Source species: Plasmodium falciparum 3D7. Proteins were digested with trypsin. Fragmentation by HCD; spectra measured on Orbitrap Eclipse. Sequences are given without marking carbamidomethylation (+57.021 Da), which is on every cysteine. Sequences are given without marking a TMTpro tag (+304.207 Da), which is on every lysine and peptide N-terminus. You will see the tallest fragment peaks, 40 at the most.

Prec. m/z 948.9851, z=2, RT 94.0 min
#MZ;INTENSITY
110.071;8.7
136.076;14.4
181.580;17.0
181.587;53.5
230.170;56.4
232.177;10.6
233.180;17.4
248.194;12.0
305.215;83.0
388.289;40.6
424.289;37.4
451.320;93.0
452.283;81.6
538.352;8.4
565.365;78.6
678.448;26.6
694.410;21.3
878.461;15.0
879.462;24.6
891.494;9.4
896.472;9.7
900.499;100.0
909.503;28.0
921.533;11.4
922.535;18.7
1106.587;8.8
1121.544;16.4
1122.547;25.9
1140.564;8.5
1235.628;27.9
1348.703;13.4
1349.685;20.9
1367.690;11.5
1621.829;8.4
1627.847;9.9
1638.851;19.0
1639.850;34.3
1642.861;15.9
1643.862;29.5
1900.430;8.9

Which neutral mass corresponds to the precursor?
1895.956 Da, found by subtracting 1.00728 from the m/z and multiplying the difference by 2.

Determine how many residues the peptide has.
Length: 10 residues.

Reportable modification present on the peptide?
Yes, the peptide is modified: phosphorylation on S4.

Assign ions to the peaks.
y1 (451.320); y3 (678.448); y5 (921.533); b1 (452.283); b2 (565.365); b3 (694.410); b5-H3PO4 (878.461); b7-H3PO4 (1121.544); a1 (424.289); tag ion (305.215)

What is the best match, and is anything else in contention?
FLES[Phospho]DNEINK - almost certain, 99%